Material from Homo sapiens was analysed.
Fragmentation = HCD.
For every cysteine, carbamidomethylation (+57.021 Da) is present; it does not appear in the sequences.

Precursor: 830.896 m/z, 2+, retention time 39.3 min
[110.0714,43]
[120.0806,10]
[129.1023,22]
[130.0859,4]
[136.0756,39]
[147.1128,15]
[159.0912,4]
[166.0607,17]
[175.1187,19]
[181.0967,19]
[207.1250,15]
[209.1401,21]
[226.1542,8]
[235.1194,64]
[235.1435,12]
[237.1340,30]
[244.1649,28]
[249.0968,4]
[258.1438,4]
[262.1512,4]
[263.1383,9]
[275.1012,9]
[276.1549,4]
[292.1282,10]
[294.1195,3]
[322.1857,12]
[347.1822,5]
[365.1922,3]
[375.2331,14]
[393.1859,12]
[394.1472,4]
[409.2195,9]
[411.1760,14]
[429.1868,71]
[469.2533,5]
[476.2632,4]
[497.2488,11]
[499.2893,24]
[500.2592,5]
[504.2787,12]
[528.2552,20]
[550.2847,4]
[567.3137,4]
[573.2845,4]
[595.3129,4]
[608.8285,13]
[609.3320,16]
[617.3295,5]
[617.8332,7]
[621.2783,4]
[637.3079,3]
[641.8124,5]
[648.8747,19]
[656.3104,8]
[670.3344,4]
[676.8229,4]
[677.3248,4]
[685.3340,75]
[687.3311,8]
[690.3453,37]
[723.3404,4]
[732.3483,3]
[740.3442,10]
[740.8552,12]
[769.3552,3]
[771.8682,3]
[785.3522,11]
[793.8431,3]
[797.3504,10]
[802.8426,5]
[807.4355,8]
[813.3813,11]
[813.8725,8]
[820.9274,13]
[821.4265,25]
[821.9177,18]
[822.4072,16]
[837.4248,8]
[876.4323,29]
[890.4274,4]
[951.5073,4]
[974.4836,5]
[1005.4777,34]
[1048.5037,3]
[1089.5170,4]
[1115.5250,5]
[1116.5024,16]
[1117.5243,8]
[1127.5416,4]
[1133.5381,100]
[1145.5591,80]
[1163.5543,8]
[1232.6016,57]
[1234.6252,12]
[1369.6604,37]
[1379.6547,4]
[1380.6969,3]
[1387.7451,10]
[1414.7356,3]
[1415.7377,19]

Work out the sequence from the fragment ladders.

The neutral mass of the precursor (m/z 830.896, 2+) is 1659.777 Da.

y series read C-terminus first; origin at water plus a proton (19.018):
y1 175.1187: +156.1009 = R
y2 262.1512: +87.0325 = S
y3 375.2331: +113.0819 = L/I
y4 504.2787: +129.0456 = E
y6 876.4323: +372.1536 = tentatively W + W
y7 1005.4777: +129.0454 = E
y8 1133.5381: +128.0604 = Q
y9 1232.6016: +99.0635 = V
y10 1369.6604: +137.0588 = H
Intact peptide (MH+) less the final y ion: 291.12 = perhaps Q + Y (order unknown)

The b series is read from the N-terminus and starts from a proton (1.007):
b2 292.1282: +291.1209 = perhaps Q + Y (order unknown)
b3 429.1868: +137.0586 = H
b4 528.2552: +99.0684 = V
b5 656.3104: +128.0552 = Q
b6 785.3522: +129.0418 = E

Result: [gap 291.1209]HVQE[gap 372.1536]ELSR, incomplete where a mass is shown. Leu and Ile weigh the same, so both are written L.

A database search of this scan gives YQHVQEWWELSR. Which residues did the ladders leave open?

291.1209: YQ, 291.122 by calculation
372.1536: WW, 372.159 by calculation
Calculated mass 1659.779 Da; observed 1659.777 Da.

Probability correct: 0.99
Fragment ions:
- 110.0714: imm(H)
- 136.0756: imm(Y)
- 159.0912: imm(W)
- 175.1187: y_1
- 209.1401: int HV-CO
- 237.1340: int HV
- 262.1512: y_2
- 275.1012: b_2-NH3
- 292.1282: b_2
- 365.1922: int QHV
- 375.2331: y_3
- 393.1859: b_6++
- 411.1760: b_3-H2O
- 429.1868: b_3
- 500.2592: a_4
- 504.2787: y_4
- 528.2552: b_4
- 656.3104: b_5
- 676.8229: y_10-NH3++
- 677.3248: y_10-NH3++ isotope
- 685.3340: y_10++
- 740.8552: y_11-NH3++
- 785.3522: b_6
- 876.4323: y_6
- 1005.4777: y_7
- 1115.5250: y_8-H2O
- 1116.5024: y_8-NH3
- 1133.5381: y_8
- 1232.6016: y_9
- 1369.6604: y_10